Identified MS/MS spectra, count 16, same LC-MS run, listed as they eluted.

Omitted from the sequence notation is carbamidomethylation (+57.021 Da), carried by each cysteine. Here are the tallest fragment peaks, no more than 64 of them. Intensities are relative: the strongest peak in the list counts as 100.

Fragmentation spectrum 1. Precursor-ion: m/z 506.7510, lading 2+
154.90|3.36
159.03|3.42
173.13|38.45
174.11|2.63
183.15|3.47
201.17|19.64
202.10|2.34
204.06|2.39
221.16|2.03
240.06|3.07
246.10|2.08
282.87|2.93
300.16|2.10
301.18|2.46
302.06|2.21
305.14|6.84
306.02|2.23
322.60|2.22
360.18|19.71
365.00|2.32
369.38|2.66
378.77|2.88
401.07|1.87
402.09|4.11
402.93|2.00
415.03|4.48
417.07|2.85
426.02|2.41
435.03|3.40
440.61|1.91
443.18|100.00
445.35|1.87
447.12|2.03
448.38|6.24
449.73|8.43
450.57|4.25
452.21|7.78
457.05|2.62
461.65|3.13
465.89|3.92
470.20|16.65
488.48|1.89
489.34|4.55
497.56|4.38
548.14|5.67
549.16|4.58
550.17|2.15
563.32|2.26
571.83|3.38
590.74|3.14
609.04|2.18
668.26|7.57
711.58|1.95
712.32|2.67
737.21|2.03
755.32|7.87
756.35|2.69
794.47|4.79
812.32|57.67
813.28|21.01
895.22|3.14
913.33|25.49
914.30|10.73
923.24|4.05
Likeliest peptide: VTGSSEFTGK
Estimated probability: 99%
Share of listed intensity explained: 44% | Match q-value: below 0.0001 | Source protein: Copper amine oxidase domain protein (HMPREF0389_01225, D6GSY8) | Location: 349-358 | Organism: Filifactor alocis
Peak labels:
a2	173.13
b2-H2O	183.15
b2	201.17
y2	204.06
b3-H2O	240.06
y3	305.14
y4	452.21
y5-H2O	563.32
y6	668.26
y7-H2O	737.21
y7	755.32
y7 isotope	756.35
y8	812.32
y8 isotope	813.28
y9	913.33
y9 isotope	914.30

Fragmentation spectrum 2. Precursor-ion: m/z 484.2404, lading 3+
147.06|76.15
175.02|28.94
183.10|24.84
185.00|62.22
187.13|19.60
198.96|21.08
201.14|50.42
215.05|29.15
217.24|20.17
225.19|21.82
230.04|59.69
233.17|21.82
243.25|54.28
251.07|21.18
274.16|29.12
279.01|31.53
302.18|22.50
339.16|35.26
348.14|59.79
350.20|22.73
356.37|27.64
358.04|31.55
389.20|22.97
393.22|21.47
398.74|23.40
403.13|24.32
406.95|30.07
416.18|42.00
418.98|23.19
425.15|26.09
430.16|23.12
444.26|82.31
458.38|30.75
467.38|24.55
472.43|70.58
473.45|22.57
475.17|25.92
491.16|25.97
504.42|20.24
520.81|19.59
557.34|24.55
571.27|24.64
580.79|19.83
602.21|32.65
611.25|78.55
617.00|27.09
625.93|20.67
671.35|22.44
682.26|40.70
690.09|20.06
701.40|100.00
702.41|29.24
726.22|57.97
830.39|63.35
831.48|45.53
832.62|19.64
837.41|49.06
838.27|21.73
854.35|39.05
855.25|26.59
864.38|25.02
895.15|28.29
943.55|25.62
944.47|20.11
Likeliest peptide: DNYDIESEPLKK
Estimated probability: 99%
Share of listed intensity explained: 32% | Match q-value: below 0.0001 | Source protein: Phosphoribosylamine--glycine ligase (purD, D6GSD6) | Location: 429-440 | Organism: Filifactor alocis
Peak labels:
y1	147.06
b2	230.04
y4++	243.25
b3	393.22
y7++	416.18
y8++	472.43
y10++	611.25
y6	701.40
y6 isotope	702.41
y7	830.39
b7	837.41
b7 isotope	838.27
y8	943.55

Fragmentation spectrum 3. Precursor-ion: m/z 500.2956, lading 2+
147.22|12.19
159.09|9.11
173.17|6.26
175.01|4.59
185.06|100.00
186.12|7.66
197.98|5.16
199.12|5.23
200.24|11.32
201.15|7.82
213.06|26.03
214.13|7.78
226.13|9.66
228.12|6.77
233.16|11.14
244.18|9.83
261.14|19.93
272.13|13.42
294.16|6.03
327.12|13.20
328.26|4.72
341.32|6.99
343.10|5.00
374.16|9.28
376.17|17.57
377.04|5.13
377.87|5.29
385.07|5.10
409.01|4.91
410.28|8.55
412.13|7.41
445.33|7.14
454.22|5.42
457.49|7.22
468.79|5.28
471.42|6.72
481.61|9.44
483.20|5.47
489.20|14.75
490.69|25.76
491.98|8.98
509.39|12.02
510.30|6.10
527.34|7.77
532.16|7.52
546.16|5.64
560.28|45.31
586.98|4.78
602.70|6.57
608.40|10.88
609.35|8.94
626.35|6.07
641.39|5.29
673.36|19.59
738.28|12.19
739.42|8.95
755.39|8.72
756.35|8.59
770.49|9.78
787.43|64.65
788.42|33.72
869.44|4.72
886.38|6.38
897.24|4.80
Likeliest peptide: LVNLALDNK
Estimated probability: 99%
Share of listed intensity explained: 51% | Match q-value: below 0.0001 | Source protein: Ribonuclease HI (rnhA, D6GSG0) | Location: 125-133 | Organism: Filifactor alocis
Peak labels:
y1	147.22
a2	185.06
b2	213.06
y2-NH3	244.18
y2	261.14
b3	327.12
y3	376.17
y3 isotope	377.04
y4	489.20
y5	560.28
y6	673.36
b7	739.42
y7	787.43
y7 isotope	788.42
y8-NH3	869.44

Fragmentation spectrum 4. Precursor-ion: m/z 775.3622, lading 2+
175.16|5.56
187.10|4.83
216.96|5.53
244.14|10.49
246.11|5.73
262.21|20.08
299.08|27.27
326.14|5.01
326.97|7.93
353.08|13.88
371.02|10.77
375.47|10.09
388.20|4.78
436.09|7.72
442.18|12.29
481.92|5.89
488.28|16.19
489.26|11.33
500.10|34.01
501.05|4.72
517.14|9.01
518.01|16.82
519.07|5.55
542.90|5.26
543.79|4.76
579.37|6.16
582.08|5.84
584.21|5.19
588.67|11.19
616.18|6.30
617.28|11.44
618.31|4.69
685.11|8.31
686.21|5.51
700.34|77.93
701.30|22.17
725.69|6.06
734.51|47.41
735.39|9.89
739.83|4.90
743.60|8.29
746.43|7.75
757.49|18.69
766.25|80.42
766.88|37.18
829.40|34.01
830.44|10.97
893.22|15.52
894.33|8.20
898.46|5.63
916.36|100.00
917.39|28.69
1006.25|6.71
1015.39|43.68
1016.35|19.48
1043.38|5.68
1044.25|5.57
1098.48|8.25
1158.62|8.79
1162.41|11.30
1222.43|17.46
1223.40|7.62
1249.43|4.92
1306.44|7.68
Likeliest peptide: QDGSM[Oxidation]VSEPDIISR
Estimated probability: 99%
Share of listed intensity explained: 58% | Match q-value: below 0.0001 | Source protein: Ribonuclease J (rnj, D6GQI8) | Location: 476-489 | Organism: Filifactor alocis
Peak labels:
y1	175.16
b2	244.14
y2	262.21
b4-NH3	371.02
y3	375.47
b4	388.20
y4	488.28
b5-H2O	517.14
b5-NH3	518.01
b5-NH3 isotope	519.07
b6-H2O	616.18
b6-NH3	617.28
b6-NH3 isotope	618.31
y6	700.34
y6 isotope	701.30
prec-H2O++	766.25
y7	829.40
y7 isotope	830.44
y8-H2O	898.46
y8	916.36
y8 isotope	917.39
y9	1015.39
y9 isotope	1016.35
y10	1162.41
y11	1249.43
y12	1306.44

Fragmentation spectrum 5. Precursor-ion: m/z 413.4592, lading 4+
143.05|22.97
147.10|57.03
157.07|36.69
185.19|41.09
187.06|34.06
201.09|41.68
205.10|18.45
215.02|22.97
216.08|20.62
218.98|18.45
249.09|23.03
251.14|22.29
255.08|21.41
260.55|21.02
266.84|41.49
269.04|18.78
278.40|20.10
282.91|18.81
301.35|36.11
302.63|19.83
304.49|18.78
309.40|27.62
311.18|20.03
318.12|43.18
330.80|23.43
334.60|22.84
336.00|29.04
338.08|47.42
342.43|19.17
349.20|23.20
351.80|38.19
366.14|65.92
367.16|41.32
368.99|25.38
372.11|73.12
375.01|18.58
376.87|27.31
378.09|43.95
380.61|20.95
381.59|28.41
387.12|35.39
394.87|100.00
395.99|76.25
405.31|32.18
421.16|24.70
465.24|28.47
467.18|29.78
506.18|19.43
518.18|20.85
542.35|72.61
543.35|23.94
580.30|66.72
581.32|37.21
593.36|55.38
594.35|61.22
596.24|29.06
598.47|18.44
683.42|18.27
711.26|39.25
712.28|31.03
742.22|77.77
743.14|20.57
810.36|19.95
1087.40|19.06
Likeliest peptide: VDIHVDMVSIHEEK
Estimated probability: 99%
Share of listed intensity explained: 22% | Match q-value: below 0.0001 | Source protein: DJ-1 family protein (HMPREF0389_00673, D6GPQ0) | Location: 27-40 | Organism: Filifactor alocis
Peak labels:
y1	147.10
a2	187.06
b2	215.02
b5++	282.91
y3	405.31
y7++	421.16
b4	465.24
y13+++	518.18
y4	542.35
y4 isotope	543.35
y6	742.22
y6 isotope	743.14
b7	810.36
y9	1087.40

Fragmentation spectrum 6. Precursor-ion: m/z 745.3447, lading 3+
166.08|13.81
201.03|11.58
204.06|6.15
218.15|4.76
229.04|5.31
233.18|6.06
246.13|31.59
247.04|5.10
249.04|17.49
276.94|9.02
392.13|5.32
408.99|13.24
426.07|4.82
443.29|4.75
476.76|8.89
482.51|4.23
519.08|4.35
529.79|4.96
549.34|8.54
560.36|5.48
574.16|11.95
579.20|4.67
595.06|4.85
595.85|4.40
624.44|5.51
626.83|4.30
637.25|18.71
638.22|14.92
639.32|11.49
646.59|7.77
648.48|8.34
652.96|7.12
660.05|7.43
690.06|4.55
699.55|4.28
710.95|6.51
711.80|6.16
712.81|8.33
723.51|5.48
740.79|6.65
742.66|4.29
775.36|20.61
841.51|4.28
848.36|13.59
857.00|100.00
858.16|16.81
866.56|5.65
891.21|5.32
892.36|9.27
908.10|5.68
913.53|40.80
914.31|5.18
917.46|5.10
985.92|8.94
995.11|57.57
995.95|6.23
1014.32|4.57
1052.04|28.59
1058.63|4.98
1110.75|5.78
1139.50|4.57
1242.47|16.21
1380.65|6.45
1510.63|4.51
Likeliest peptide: MNYIYEENRIFANNEEGK
Estimated probability: 99%
Share of listed intensity explained: 52% | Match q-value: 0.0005 | Source protein: Uncharacterized protein (HMPREF0389_00946, D6GQH1) | Location: 1-18 | Organism: Filifactor alocis
Peak labels:
y2	204.06
a2	218.15
b2-NH3	229.04
b2	246.13
b3-NH3	392.13
b3	408.99
y11-H2O++	637.25
y11++	646.59
y12++	710.95
y13++	775.36
y14-NH3++ or y14-H2O++	848.36
y14++	857.00
y15++	913.53
y16-H2O++	985.92
y16++	995.11
y17++	1052.04

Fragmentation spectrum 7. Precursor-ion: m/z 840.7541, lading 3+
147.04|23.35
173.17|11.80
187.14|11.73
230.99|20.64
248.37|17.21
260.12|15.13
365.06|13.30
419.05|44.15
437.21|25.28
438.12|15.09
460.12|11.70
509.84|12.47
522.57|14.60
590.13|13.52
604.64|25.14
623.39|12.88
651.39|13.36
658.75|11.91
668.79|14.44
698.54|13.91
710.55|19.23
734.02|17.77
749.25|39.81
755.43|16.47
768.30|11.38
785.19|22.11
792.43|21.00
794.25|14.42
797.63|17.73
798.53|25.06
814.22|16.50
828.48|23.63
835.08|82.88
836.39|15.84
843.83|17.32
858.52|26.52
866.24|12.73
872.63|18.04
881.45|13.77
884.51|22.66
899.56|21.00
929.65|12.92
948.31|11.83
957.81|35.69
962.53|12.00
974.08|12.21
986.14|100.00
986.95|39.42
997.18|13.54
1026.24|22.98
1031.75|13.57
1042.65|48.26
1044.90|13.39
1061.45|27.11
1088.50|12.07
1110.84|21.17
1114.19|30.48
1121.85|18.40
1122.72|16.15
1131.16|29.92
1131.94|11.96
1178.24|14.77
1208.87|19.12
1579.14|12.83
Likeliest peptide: EFCLGPTHEEIFTSLVRDELK
Estimated probability: 99%
Share of listed intensity explained: 36% | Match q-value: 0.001 | Source protein: Proline--tRNA ligase (proS, D6GST7) | Location: 126-146 | Organism: Filifactor alocis
Peak labels:
y1	147.04
y2	260.12
b3-H2O	419.05
b3	437.21
y10++	604.64
prec-H2O+++	835.08
y14++	858.52
y7 or b15-H2O++	872.63
b15++	881.45
y16++	957.81
y17++	986.14
y18++	1042.65
b19++	1131.16

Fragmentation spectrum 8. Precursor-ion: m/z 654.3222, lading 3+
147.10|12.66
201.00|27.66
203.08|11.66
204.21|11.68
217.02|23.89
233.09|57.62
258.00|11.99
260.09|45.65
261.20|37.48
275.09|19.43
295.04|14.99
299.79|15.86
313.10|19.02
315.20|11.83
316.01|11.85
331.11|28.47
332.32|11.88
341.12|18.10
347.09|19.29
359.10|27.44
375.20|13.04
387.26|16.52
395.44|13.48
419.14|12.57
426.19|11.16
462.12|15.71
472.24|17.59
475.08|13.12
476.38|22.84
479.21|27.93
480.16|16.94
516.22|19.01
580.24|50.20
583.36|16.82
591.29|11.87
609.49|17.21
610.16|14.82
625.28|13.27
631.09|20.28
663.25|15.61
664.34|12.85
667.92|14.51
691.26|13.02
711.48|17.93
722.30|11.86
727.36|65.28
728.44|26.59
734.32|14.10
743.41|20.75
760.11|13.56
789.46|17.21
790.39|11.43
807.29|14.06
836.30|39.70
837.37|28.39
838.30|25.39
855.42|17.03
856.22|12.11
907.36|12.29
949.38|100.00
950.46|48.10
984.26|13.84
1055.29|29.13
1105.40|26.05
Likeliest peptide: FLSQPFSVAEQFTGM[Oxidation]AGK
Estimated probability: 99%
Share of listed intensity explained: 32% | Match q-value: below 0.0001 | Source protein: ATP synthase subunit beta (atpD, D6GTR0) | Location: 404-421 | Organism: Filifactor alocis
Peak labels:
y1	147.10
y2	204.21
a2	233.09
y3	275.09
b4	476.38
y5	479.21
y6	580.24
b12++	691.26
y7	727.36
y7 isotope	728.44
y14++	743.41
b7-H2O	789.46
b7-H2O isotope	790.39
b7 or y15++	807.29
y8	855.42
y17++	907.36
y9	984.26
y10	1055.29

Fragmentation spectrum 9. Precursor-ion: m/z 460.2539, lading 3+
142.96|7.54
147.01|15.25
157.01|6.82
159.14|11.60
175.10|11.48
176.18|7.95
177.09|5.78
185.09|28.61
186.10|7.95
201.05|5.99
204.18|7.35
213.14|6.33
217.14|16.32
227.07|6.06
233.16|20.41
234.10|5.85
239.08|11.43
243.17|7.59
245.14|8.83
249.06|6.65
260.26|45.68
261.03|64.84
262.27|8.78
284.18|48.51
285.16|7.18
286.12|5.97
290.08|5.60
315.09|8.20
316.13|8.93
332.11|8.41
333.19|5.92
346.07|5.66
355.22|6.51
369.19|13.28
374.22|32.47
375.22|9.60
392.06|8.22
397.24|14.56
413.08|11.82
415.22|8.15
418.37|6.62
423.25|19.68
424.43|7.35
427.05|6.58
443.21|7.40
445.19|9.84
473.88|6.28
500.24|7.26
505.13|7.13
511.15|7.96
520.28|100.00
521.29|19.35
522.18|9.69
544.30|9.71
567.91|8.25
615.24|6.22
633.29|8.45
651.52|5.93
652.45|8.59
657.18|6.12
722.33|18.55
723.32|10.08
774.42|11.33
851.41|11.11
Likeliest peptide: IAVLMEAMPYIK
Estimated probability: 99%
Share of listed intensity explained: 50% | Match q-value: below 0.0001 | Source protein: Acetylglutamate kinase (argB, D6GTX9) | Location: 8-19 | Organism: Filifactor alocis
Peak labels:
y1	147.01
a2	157.01
b2	185.09
y2-NH3	243.17
y2	260.26
y4++	261.03
b3	284.18
b4	397.24
y3	423.25
y3 isotope	424.43
y4	520.28
y4 isotope	521.29
y11++ or y5-H2O	633.29
y6	722.33
y6 isotope	723.32
y7	851.41

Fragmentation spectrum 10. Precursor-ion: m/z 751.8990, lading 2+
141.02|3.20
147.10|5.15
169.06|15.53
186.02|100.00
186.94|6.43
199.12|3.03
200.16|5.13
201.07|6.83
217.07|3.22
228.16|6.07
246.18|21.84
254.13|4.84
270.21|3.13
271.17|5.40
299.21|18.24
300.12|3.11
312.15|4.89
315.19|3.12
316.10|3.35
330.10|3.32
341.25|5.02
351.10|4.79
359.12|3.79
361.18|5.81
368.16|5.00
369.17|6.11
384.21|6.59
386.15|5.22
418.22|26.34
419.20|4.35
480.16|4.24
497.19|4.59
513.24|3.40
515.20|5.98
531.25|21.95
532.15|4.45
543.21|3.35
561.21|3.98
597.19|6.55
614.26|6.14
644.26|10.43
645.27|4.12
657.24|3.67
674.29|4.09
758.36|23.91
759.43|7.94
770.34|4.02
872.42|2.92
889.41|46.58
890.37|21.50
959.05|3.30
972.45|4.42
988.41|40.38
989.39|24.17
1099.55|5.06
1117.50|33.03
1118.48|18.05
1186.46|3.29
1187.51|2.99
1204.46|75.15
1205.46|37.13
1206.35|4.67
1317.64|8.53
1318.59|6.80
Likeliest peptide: ANISEVMNIIGDVK
Estimated probability: 99%
Share of listed intensity explained: 86% | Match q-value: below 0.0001 | Source protein: Ribose-phosphate pyrophosphokinase (prs, D6GSL8) | Location: 201-214 | Organism: Filifactor alocis
Peak labels:
y1	147.10
b2-NH3	169.06
b2	186.02
y2-H2O	228.16
y2	246.18
a3	271.17
b3	299.21
y3	361.18
b4-H2O	368.16
b4-NH3	369.17
b4	386.15
y4	418.22
y4 isotope	419.20
b5-H2O	497.19
y5-H2O	513.24
b5	515.20
y5	531.25
y5 isotope	532.15
b6-NH3	597.19
b6	614.26
y6	644.26
y6 isotope	645.27
y7	758.36
y7 isotope	759.43
y8-NH3	872.42
y8	889.41
y8 isotope	890.37
b9	972.45
y9	988.41
y9 isotope	989.39
y10-H2O	1099.55
y10	1117.50
y10 isotope	1118.48
y11-H2O	1186.46
y11	1204.46
y11 isotope	1205.46
y12	1317.64
y12 isotope	1318.59

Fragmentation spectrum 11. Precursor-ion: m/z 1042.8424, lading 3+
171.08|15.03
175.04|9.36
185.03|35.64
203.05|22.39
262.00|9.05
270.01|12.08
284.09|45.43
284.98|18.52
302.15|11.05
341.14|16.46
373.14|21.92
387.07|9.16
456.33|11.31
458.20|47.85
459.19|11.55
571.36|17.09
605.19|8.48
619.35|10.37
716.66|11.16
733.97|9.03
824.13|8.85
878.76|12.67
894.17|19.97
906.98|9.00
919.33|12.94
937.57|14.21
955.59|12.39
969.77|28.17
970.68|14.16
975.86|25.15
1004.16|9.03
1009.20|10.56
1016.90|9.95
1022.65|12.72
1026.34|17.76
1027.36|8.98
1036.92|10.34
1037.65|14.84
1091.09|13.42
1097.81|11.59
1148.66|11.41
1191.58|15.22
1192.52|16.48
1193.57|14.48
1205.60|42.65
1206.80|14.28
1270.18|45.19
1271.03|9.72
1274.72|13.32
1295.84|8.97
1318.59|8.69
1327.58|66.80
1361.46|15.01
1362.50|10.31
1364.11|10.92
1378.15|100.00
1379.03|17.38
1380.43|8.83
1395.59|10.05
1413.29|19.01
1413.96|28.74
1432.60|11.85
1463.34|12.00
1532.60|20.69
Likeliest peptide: TTVATDENDETYAAIVAAVSEEM[Oxidation]KLPVDK
Estimated probability: 90%
Share of listed intensity explained: 47% | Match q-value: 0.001 | Source protein: Sodium pump decarboxylase, gamma subunit (HMPREF0389_01466, D6GTM8) | Location: 65-93 | Organism: Filifactor alocis
Peak labels:
a2	175.04
b2-H2O	185.03
b2	203.05
y2	262.00
b3-H2O	284.09
b3	302.15
b4	373.14
y4	458.20
y4 isotope	459.19
y5	571.36
y17++	894.17
a9 or b18++	919.33
y18++ or y27+++	975.86
y28+++	1009.20
y19++	1026.34
prec-H2O+++	1036.92
y10	1191.58
y24++	1327.58
y25++	1378.15
y26++	1413.29
y13	1432.60

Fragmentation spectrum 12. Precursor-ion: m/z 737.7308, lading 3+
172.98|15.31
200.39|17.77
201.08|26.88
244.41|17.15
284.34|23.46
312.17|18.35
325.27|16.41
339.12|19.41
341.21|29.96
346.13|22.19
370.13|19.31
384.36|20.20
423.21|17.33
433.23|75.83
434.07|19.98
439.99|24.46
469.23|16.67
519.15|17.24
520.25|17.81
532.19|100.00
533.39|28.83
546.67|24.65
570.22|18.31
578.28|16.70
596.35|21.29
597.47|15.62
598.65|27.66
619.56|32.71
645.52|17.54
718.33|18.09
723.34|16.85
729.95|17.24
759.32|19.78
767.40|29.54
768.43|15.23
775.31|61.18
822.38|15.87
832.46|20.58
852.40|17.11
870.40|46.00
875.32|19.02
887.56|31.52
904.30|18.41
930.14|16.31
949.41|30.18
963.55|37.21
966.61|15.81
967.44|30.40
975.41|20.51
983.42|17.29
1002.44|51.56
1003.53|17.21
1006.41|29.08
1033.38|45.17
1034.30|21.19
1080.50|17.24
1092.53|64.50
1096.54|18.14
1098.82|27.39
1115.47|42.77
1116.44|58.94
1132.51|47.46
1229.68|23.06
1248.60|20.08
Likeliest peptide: ENGISLQQLLIDQNLVSGNR
Estimated probability: 99%
Share of listed intensity explained: 30% | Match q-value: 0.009 | Source protein: Outer membrane efflux protein (HMPREF0389_01547, D6GTV8) | Location: 239-258 | Organism: Filifactor alocis
Peak labels:
y3	346.13
y4	433.23
y4 isotope	434.07
y5	532.19
b6-H2O or b11-H2O++	596.35
y6	645.52
y7	759.32
b8-H2O	852.40
b8	870.40
y8	887.56
b9	983.42
y9	1002.44
y9 isotope	1003.53
b10	1096.54
y10	1115.47

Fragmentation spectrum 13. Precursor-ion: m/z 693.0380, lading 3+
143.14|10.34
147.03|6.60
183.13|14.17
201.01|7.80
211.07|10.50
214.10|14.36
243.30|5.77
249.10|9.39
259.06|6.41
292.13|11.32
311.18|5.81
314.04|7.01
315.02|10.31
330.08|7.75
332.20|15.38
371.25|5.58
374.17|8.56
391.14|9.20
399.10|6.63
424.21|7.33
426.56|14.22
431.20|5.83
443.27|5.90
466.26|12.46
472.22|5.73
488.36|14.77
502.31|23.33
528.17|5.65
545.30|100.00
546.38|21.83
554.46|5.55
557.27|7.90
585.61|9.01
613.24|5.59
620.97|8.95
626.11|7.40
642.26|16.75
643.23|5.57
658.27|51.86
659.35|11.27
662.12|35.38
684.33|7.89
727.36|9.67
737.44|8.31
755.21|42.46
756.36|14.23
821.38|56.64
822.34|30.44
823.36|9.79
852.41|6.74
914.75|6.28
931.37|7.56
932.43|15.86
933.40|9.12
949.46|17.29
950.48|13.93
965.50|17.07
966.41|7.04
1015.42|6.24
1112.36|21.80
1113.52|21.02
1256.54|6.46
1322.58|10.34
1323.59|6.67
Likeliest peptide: AAAEELGLPLYQYLGGVNAK
Estimated probability: 99%
Share of listed intensity explained: 66% | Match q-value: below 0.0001 | Source protein: Enolase (eno, D6GSK6) | Location: 120-139 | Organism: Filifactor alocis
Peak labels:
b2	143.14
y1	147.03
y2-NH3	201.01
b3	214.10
y3-H2O	314.04
y3	332.20
y4	431.20
b5	472.22
y5	488.36
y6-NH3	528.17
y6	545.30
y6 isotope	546.38
y11++	613.24
b7	642.26
b7 isotope	643.23
y7	658.27
y7 isotope	659.35
y12++	662.12
a8	727.36
b8-H2O	737.44
b8	755.21
b8 isotope	756.36
y8	821.38
y8 isotope	822.34
b9	852.41
y9-H2O	931.37
y17++ or y9-NH3	932.43
y9	949.46
b10	965.50
b10 isotope	966.41
b12	1256.54
y12	1322.58
y12 isotope	1323.59

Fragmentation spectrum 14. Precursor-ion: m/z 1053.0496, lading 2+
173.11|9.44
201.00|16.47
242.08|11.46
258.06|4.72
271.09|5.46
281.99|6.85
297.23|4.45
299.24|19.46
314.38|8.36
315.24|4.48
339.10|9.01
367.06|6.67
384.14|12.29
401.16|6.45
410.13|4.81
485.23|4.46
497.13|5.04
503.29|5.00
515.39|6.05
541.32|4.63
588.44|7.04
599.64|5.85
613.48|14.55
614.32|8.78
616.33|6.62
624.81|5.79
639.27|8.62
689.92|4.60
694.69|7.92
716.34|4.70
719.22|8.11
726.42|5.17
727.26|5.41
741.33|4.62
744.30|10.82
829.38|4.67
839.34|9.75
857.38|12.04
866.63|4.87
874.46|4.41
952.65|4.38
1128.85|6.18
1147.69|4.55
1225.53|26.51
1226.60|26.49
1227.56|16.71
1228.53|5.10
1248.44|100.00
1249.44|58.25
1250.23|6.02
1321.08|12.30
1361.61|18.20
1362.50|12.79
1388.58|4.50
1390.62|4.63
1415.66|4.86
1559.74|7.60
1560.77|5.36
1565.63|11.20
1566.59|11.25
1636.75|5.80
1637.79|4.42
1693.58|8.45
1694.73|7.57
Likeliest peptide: LQGIGAGFIPSVMDMSLVNR
Estimated probability: 90%
Share of listed intensity explained: 51% | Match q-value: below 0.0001 | Source protein: Cysteine synthase (cysK, D6GPW2) | Location: 217-236 | Organism: Filifactor alocis
Peak labels:
b2	242.08
b3-NH3	281.99
a4	384.14
y5	588.44
y11++	624.81
a8	716.34
y6	719.22
b8-H2O	726.42
b8-NH3	727.26
b8	744.30
a9	829.38
b9-H2O	839.34
b9	857.38
y11	1248.44
y11 isotope	1249.44
y12	1361.61
y12 isotope	1362.50
y14	1565.63
y14 isotope	1566.59
y15	1636.75
y15 isotope	1637.79
y16	1693.58
y16 isotope	1694.73

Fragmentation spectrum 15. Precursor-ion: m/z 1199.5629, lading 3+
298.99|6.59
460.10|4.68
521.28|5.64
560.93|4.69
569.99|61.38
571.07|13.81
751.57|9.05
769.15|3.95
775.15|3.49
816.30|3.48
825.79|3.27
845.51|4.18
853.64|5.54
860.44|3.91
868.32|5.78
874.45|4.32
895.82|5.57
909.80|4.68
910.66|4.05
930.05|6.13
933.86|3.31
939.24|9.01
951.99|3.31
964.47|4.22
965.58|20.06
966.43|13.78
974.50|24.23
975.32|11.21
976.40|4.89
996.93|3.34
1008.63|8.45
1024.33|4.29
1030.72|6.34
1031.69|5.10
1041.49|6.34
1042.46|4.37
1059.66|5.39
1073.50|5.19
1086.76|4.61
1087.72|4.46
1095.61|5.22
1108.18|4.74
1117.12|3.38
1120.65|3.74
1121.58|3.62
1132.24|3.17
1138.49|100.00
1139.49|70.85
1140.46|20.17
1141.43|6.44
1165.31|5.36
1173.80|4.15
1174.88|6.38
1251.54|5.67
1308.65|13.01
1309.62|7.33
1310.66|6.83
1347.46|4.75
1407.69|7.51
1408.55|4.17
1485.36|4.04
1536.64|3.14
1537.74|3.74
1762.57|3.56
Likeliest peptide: ELGDDEAHEM[Oxidation]DEDFLNAIEVGLPPTGGLGIGVDR
Estimated probability: 90%
Share of listed intensity explained: 58% | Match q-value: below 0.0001 | Source protein: Lysine--tRNA ligase (lysS, D6GRE2) | Location: 442-475 | Organism: Filifactor alocis
Peak labels:
y11++	521.28
y12++	569.99
b13++	751.57
b16++	939.24
y20-H2O++ or b17-H2O++	965.58
y20++ or b17++	974.50
y11	1041.49
y11 isotope	1042.46
y12	1138.49
y12 isotope	1139.49
y13	1251.54
y14	1308.65
y14 isotope	1309.62
y15	1407.69
y15 isotope	1408.55
y16	1536.64
y16 isotope	1537.74
b15	1762.57

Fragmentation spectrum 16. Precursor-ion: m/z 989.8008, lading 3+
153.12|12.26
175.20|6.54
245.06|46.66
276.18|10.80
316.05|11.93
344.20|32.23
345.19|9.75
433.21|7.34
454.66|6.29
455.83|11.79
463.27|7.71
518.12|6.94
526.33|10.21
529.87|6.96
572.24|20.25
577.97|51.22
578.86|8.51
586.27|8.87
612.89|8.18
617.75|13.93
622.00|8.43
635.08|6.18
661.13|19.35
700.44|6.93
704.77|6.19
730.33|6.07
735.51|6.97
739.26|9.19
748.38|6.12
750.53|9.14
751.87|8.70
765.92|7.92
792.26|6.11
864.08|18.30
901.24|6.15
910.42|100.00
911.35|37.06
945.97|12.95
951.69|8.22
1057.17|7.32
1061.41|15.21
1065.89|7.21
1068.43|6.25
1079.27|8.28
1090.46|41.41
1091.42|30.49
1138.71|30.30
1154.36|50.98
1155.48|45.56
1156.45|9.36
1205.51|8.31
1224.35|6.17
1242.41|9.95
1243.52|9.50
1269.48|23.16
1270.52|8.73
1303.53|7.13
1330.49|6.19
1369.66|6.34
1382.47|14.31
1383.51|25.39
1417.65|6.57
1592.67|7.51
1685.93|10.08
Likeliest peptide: TTLSDMVDSEYPFVIDPM[Oxidation]PNLYFTR
Estimated probability: 99%
Share of listed intensity explained: 51% | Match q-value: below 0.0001 | Source protein: Arginine deiminase (arcA, D6GTZ4) | Location: 139-163 | Organism: Filifactor alocis
Peak labels:
y2	276.18
b3	316.05
y7++	455.83
b5	518.12
y9++	577.97
y4	586.27
b11++	622.00
y10++	635.08
b12-H2O++	661.13
b7-H2O	730.33
b7	748.38
y7	910.42
y7 isotope	911.35
y8	1057.17
b10-H2O	1061.41
b10	1079.27
y9	1154.36
y9 isotope	1155.48
b11-H2O	1224.35
b11	1242.41
b11 isotope	1243.52
y10	1269.48
y10 isotope	1270.52
y11	1382.47
y23++	1383.51

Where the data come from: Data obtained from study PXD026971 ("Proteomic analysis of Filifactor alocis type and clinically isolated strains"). Biological source: Filifactor alocis. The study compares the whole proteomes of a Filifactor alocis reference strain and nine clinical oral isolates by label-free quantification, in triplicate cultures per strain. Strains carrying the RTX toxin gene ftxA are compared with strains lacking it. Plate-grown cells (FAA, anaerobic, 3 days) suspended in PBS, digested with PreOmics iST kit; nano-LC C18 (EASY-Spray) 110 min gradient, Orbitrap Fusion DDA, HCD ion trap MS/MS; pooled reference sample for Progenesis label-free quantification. Sample conditions: material: cells; medium: fastidious anaerobe agar; time: 3 days; extract: tryptic digest (PreOmics iST). The protease used was trypsin. Fragment spectra were generated by HCD and measured on Orbitrap Fusion. Low-resolution MS/MS; allow 0.5 m/z on fragment masses.